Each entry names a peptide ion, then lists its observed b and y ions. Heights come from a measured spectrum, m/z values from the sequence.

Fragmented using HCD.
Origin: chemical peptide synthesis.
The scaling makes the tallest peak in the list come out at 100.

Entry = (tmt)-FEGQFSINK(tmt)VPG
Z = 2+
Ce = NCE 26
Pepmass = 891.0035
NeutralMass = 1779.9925
# Product m/z | Height | Ion
377.239 | 2 | b1
506.281 | 4 | b2
629.418 | 1 | y4
691.361 | 2 | b4
743.461 | 2 | y5
755.427 | 22 | b9^2+
804.961 | 100 | b10^2+
838.430 | 2 | b5
853.488 | 1 | b11^2+
925.462 | 1 | b6
943.577 | 2 | y7
1038.546 | 1 | b7
1275.726 | 2 | y10

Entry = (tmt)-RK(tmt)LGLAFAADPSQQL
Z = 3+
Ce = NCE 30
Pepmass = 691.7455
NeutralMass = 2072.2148
# Product m/z | Height | Ion
132.102 | 3 | y1
260.160 | 10 | y2
388.219 | 1 | y3
513.863 | 1 | b5^2+
549.382 | 2 | b6^2+
572.304 | 5 | y5
622.916 | 4 | b7^2+
658.434 | 7 | b8^2+
693.953 | 10 | b9^2+
751.466 | 100 | b10^2+
799.993 | 3 | b11^2+
843.509 | 15 | b12^2+
907.538 | 14 | b13^2+

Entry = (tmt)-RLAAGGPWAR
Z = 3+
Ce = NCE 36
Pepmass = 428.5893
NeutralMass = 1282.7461
# Product m/z | Height | Ion
175.119 | 73 | y1
193.639 | 29 | b1^2+
246.156 | 18 | y2
250.181 | 4 | b2^2+
265.148 | 42 | y4^2+
285.700 | 7 | b3^2+
293.658 | 8 | y5^2+
321.218 | 4 | b4^2+
349.729 | 9 | b5^2+
378.240 | 100 | b6^2+
386.271 | 5 | b1
426.766 | 55 | b7^2+
432.235 | 41 | y3
519.806 | 31 | b8^2+
529.288 | 30 | y4
555.325 | 11 | b9^2+
570.393 | 3 | b3
586.310 | 19 | y5
641.430 | 2 | b4
643.331 | 56 | y6
698.451 | 3 | b5
714.368 | 27 | y7
755.473 | 33 | b6
785.405 | 16 | y8
852.525 | 2 | b7
898.489 | 11 | y9
1038.605 | 1 | b8